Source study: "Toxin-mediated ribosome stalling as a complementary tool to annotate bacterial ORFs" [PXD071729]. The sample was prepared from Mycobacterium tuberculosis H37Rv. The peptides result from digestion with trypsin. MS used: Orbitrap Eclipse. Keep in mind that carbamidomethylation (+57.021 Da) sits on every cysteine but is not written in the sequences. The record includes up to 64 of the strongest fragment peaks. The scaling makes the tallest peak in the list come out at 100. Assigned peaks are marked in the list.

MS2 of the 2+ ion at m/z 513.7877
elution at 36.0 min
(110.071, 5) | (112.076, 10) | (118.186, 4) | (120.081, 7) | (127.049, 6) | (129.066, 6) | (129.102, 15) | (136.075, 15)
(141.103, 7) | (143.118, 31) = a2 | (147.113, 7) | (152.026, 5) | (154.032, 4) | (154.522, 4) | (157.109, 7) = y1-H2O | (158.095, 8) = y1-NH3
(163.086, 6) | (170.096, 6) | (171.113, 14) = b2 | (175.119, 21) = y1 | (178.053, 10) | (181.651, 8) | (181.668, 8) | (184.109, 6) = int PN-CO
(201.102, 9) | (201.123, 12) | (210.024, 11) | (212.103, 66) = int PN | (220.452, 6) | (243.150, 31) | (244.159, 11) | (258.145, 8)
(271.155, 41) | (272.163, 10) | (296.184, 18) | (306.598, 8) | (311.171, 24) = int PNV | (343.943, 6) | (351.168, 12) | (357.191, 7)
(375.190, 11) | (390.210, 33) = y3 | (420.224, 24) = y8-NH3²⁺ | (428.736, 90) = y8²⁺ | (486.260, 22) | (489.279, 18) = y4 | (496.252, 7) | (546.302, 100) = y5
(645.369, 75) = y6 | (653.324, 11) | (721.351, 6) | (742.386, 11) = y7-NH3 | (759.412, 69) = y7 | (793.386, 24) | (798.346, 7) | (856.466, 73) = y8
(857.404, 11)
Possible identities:
- VAPNVGVSQR (almost certain)
Calculated monoisotopic mass: 1025.5618 Da | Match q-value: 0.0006 | From protein: Possible esterase LipW (lipW, P96399) | Neutral mass: 1025.561 Da | Residues the ladder does not order: V1-A2, S8-Q9